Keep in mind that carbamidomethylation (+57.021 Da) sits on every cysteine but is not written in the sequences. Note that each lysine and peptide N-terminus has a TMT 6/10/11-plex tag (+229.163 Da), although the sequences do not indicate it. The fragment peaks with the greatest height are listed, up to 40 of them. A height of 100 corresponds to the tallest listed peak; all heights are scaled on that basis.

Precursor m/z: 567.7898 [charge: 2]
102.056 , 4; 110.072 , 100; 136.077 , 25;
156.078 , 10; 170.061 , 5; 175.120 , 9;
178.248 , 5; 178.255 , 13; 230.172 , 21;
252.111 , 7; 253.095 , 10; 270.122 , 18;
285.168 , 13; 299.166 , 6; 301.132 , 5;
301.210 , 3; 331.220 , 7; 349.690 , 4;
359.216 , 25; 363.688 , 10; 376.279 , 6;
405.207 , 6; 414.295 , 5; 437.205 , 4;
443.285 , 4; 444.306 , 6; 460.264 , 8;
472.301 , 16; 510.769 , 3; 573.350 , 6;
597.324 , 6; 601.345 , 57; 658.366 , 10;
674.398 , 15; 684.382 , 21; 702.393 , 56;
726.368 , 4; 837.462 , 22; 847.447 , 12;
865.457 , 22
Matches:
  EIETYHN (prob. 0.95)
Calculated mass: 1133.5556 Da; Intensity explained: 77%; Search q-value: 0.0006; Protein: Keratin, type I cytoskeletal 9 (KRT9, P35527); Residues: 450-456; Neutral mass: 1133.565 Da; Termini: one end was not made by the enzyme; Residues the ladder does not order: H6-N7
Fragment ions: 102.056 = imm. E | 110.072 = imm. H | 136.077 = imm. Y | 230.172 = whole tag | 252.111 = y2-H2O+ | 253.095 = y2-NH3+ | 270.122 = y2+ | 301.132 = internal-YH | 331.220 = a1+ | 359.216 = b1+ | 444.306 = a2+ | 472.301 = b2+ | 573.350 = a3+ | 601.345 = b3+ | 674.398 = a4+ | 684.382 = b4-H2O+ | 702.393 = b4+ | 837.462 = a5+ | 847.447 = b5-H2O+ | 865.457 = b5+

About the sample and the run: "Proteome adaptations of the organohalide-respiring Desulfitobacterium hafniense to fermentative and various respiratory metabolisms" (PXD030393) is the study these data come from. Sample organism: Desulfitobacterium hafniense DCB-2. Sample conditions: strain: DCB-2; material: cells; extract: OFF-Gel peptide fraction; fraction: 02. Protease used: trypsin. Instrument and fragmentation method: Orbitrap Fusion Lumos, HCD.